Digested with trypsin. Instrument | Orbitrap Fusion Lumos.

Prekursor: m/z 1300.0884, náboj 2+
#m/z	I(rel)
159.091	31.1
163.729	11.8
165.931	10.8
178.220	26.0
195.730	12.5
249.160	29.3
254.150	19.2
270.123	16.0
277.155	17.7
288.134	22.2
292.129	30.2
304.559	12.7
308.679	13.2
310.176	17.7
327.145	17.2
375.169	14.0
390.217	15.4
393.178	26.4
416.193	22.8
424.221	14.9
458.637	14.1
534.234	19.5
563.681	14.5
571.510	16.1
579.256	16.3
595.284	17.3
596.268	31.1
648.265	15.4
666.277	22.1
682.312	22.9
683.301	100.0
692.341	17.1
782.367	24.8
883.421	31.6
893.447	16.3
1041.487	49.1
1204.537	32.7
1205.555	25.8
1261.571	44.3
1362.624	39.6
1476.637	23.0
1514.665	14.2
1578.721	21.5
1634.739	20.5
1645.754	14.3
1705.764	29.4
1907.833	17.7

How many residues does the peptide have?
Number of residues: 25.

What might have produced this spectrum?
WTGAYLSDAGTNTGYGTTVSGN[Deamidated]NYK
Probability: 0.85
Competing matches: WTGAYLSDAGTNTGYGTTVSGNN[Deamidated]YK [0.10]
The fragments leave the site open.

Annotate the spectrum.
310.18: y2; 424.22: y3; 596.27: y5; 683.30: y6; 782.37: y7; 883.42: y8; 1041.49: y10; 1204.54: y11; 1261.57: y12; 1362.62: y13; 1476.64: y14; 1634.74: y16; 1705.76: y17; 1907.83: y19; 288.13: b2; 416.19: b4; 579.26: b5; 692.34: b6; 666.28: y6-NH3; 270.12: b2-H2O; 327.15: b3-H2O; 249.16: internal YL-CO; 277.16: internal YL; 292.13: internal GAY; 393.18: internal TGAY; 159.09: imm(W)

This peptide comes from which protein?
Candidate alpha glycosidase Glycoside hydrolase family 13 (Fjoh_1208, A5FKN4), residues 823 to 847.

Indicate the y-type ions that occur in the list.
y2, y3, y5, y6, y7, y8, y10, y11, y12, y13, y14, y16, y17 and y19.

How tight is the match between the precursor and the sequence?
Error in ppm: +4.3 (calculated m/z 1300.0828).